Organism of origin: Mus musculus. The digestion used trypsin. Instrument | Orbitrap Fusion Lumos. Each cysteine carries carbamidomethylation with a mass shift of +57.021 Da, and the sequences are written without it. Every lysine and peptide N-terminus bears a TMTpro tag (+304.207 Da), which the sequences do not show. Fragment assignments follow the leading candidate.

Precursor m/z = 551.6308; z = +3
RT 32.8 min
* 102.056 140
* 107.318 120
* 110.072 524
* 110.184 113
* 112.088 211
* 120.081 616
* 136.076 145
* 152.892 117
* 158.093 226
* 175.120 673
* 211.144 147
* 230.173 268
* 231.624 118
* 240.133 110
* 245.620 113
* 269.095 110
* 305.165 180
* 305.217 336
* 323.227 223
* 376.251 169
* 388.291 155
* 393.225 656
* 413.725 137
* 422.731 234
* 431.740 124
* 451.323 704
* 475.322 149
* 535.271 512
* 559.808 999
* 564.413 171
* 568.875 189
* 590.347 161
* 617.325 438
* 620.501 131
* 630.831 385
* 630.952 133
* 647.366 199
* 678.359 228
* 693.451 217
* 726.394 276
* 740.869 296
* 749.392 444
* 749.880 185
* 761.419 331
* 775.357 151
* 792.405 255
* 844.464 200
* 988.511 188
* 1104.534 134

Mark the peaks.
175.120 [y1 +R], 393.225 [y3 +AF], 678.359 [y6 +AVD], 792.405 [y7 +N], 559.808 [y10^2 +IGR], 617.325 [y11^2 +D], 535.271 [b2 +DD], 630.831 [b9^2], 158.093 [y1-NH3], 305.165 [y2-NH3], 988.511 [y9-NH3], 844.464 [b5-NH3], 422.731 [b5-NH3^2], 112.088 [R-NH3 immonium], 120.081 [F immonium], 305.217 [tag ion]

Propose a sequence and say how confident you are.
DDIGRNAVDAFR [99%]

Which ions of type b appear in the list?
b2 and b9.

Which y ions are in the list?
y1, y3, y6, y7, y10 and y11.